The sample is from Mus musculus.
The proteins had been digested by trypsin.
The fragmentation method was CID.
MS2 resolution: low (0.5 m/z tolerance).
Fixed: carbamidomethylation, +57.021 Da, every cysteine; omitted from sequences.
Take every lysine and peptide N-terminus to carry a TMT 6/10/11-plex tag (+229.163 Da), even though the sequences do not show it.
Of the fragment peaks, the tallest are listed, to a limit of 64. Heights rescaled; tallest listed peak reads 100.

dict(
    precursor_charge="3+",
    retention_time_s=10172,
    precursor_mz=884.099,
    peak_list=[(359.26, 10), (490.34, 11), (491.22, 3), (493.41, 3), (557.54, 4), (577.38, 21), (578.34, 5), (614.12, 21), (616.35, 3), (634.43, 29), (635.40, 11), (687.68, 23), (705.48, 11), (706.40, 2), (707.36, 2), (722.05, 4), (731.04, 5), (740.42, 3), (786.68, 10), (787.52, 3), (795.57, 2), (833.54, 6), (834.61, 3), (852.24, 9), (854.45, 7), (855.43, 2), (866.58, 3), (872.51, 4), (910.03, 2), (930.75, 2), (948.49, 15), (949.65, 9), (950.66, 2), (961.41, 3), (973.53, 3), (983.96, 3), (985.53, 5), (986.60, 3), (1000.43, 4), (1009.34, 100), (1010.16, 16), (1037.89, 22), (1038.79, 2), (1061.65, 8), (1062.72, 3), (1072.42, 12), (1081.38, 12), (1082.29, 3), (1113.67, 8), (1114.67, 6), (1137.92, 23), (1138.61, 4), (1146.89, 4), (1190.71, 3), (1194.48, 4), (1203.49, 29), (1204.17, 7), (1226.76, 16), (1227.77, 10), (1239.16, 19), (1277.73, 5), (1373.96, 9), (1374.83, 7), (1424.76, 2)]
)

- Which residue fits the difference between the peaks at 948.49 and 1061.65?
  Subtraction gives 113.16, which matches the residue mass of leucine or isoleucine (L/I) (113.08).

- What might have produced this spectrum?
  AFEYNMQIFSELDQAGSMLAR [near certain]

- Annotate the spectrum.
  359.26 y3, 490.34 y4, 634.43 y6, 705.48 y7, 948.49 y9, 1061.65 y10, 1190.71 y11, 1277.73 y12, 1424.76 y13, 740.42 b4, 854.45 b5, 985.53 b6, 1113.67 b7, 1226.76 b8, 614.12 b8^2, 731.04 b10^2, 795.57 b11^2, 852.24 b12^2, 973.53 b14^2, 1009.34 b15^2, 1081.38 b17^2, 1203.49 b19^2, 616.35 y6-H2O, 722.05 b10-H2O^2, 786.68 b11-H2O^2, 577.38 y5 or b3, 1037.89 y18^2 or b16^2, 491.22 y4 iso1, 635.40 y6 iso1, 706.40 y7 iso1, 855.43 b5 iso1, 949.65 y9 iso1, 986.60 b6 iso1, 1062.72 y10 iso1, 1114.67 b7 iso1, 1227.77 b8 iso1

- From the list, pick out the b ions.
  b4, b5, b6, b7, b8, b10, b11, b12, b14, b15, b17 and b19.

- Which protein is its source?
  Heme oxygenase 2 (Hmox2, O70252), residues 225 to 245.

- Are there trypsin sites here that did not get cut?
  None were missed.